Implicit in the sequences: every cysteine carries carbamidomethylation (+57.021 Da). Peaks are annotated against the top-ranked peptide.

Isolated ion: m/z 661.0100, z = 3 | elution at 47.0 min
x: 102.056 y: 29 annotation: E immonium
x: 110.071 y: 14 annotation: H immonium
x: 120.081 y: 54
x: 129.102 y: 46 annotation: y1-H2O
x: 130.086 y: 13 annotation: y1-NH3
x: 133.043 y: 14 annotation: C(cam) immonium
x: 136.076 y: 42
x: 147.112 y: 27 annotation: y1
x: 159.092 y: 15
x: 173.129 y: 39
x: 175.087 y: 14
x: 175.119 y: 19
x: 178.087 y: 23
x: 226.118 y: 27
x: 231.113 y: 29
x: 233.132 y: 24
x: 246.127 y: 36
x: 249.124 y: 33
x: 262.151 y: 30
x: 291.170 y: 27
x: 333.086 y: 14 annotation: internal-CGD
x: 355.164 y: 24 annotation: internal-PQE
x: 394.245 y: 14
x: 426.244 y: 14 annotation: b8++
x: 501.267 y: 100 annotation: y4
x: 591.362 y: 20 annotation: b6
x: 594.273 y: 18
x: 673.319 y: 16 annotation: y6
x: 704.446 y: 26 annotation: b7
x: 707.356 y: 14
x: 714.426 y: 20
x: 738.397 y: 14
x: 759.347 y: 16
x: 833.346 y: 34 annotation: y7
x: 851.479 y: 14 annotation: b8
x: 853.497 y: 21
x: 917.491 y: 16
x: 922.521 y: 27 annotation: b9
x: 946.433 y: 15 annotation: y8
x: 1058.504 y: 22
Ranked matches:
1. LGHLVALM(ox)ALLCGDPQEK (0.99)
Modifications: oxidation on M8 | Elemental formula: C86H145N23O26S2 | Calculated mass: 1980.0173 Da | Share of listed intensity explained: 44% | From protein: Protein MROH8 (MROH8, Q9H579) | Protein positions: 251-268 | Observed mass: 1980.008 Da | Residues whose order the peaks leave open: L1-A6, G13-D14, P15-E17

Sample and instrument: The biological material was derived from Homo sapiens. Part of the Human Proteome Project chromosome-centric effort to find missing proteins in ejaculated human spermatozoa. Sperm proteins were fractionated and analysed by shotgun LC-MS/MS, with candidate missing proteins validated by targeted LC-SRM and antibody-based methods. Conditions of this sample: material: ejaculated spermatozoa. Enzyme: trypsin. Fragmentation was done with HCD.